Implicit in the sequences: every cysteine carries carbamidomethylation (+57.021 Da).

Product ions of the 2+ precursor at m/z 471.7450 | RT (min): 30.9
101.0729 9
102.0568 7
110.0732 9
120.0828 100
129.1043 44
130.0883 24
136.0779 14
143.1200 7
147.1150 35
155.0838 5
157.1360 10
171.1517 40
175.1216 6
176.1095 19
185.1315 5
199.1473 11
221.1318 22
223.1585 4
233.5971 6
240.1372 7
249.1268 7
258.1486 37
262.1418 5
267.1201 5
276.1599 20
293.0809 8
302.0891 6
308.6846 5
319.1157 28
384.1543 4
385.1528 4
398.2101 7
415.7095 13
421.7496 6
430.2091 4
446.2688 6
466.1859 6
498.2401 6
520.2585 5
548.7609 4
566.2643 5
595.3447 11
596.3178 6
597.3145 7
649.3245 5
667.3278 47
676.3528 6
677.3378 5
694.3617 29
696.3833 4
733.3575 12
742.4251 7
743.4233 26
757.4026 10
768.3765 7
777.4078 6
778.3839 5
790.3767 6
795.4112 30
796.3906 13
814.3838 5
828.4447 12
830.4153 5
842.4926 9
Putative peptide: FTFRDEK
Confidence: 0.95
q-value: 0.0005 | Observed mass: 941.475 Da | Order not shown by the fragments: F3-D5
Peak identities:
147.1150	y(1)
276.1599	y(2)
694.3617	y(5)
795.4112	y(6)
398.2101	y(6)++
249.1268	b(2)
667.3278	b(5)
129.1043	y(1)-H2O
130.0883	y(1)-NH3
258.1486	y(2)-H2O
676.3528	y(5)-H2O
677.3378	y(5)-NH3
777.4078	y(6)-H2O
778.3839	y(6)-NH3
649.3245	b(5)-H2O
221.1318	a(2)
520.2585	internal TFRD
102.0568	imm(E)
120.0828	imm(F)

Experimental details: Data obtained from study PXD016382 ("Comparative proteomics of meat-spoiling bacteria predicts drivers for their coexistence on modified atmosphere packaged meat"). Digestion of the proteins employed trypsin. Instrument: Q Exactive HF-X, HCD.